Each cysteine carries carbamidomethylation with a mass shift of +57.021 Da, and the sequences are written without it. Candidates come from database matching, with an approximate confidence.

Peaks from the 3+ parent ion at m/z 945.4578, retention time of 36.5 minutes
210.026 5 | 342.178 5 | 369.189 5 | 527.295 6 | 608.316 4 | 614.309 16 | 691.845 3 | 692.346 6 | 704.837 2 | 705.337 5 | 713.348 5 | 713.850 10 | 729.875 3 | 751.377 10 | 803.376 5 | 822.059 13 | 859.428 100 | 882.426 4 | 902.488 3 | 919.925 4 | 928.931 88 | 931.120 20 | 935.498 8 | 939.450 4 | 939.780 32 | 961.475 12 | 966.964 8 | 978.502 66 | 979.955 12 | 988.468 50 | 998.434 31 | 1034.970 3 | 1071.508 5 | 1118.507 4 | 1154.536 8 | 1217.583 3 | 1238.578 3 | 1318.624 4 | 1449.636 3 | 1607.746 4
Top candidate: (carb)-VLDRPAAPDPSWSGDRPDPGTSSAPSR
How sure: very low, 35%
Could also be: something else - moderate, 65%
Observed mass: 2833.352 Da
Identified fragments:
210.026 5 ? | 342.178 5 y3-NH3 | 369.189 5 int. DRP | 527.295 6 b4 | 608.316 4 ? | 614.309 16 y12(2+) | 691.845 3 ? | 692.346 6 ? | 704.837 2 ? | 705.337 5 ? | 713.348 5 ? | 713.850 10 ? | 729.875 3 ? | 751.377 10 ? | 803.376 5 ? | 822.059 13 y24(3+) | 859.428 100 y9 | 882.426 4 b16(2+) | 902.488 3 ? | 919.925 4 y18-H2O(2+) | 928.931 88 y18(2+) | 931.120 20 ? | 935.498 8 ? | 939.450 4 precursor-H2O(3+) | 939.780 32 precursor-NH3(3+) | 961.475 12 b9-NH3 | 966.964 8 ? | 978.502 66 b9 | 979.955 12 b18-NH3(2+) | 988.468 50 b18(2+) | 998.434 31 ? | 1034.970 3 y20(2+) | 1071.508 5 y11 | 1118.507 4 ? | 1154.536 8 y23(2+) | 1217.583 3 ? | 1238.578 3 b24(2+) | 1318.624 4 ? | 1449.636 3 ? | 1607.746 4 b15

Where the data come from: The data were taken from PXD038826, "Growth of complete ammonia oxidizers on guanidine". Sample species: Candidatus Nitrospira inopinata. The proteins underwent trypsin digestion. Fragment spectra were generated by HCD and measured on Q Exactive HF.